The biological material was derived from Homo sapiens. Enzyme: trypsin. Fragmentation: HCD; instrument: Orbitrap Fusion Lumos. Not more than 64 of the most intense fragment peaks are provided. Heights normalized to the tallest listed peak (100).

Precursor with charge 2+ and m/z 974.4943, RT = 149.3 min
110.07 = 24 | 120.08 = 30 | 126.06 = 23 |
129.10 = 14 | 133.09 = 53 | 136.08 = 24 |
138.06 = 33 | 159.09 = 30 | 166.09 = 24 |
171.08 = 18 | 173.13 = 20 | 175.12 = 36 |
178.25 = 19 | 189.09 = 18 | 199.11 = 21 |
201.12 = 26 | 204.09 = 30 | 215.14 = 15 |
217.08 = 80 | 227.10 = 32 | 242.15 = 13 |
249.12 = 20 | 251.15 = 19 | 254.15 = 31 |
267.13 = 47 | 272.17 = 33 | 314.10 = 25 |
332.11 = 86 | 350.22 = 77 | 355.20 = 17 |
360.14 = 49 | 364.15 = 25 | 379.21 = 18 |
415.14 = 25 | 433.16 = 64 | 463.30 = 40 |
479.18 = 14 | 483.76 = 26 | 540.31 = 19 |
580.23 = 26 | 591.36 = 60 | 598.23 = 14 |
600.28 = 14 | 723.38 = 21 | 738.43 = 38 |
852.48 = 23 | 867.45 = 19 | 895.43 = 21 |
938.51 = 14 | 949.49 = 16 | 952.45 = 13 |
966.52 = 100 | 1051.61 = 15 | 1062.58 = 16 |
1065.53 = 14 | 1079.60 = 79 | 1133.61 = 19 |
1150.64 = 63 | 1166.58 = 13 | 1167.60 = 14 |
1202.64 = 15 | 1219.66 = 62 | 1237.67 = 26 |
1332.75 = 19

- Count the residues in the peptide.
  Its length is 17 residues.

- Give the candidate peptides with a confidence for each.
  VIHLQFNNIASITDDTF (confidence 0.99)

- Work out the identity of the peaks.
  y1 +F at 166.09 | y2 +T at 267.13 | y5 +TDD at 598.23 | b3 +VIH at 350.22 | b4 +L at 463.30 | b5 +Q at 591.36 | b6 +F at 738.43 | b7 +N at 852.48 | b8 +N at 966.52 | b8++ at 483.76 | b9 +I at 1079.60 | b9++ at 540.31 | b10 +A at 1150.64 | b11 +S at 1237.67 | y2-H2O at 249.12 | y3-H2O at 364.15 | y4-H2O at 479.18 | y5-H2O at 580.23 | b8-NH3 at 949.49 | b9-NH3 at 1062.58 | b10-NH3 at 1133.61 | b11-H2O at 1219.66 | b12-H2O at 1332.75 | a9 at 1051.61 | int. SI-CO at 173.13 | int. TD-CO at 189.09 | int. SI at 201.12 | int. IT at 215.14 | int. TD at 217.08 | int. LQ at 242.15 | int. IH at 251.15 | int. TDD-H2O at 314.10 | int. TDD at 332.11 | int. HLQ at 379.21 | int. TDDT at 433.16 | imm. H at 110.07 | imm. F at 120.08

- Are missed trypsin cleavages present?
  Zero.

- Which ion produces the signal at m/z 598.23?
  m/z: 598.23 | Ion: y5 | Description: the last 5 residues (TDDTF), charge 1+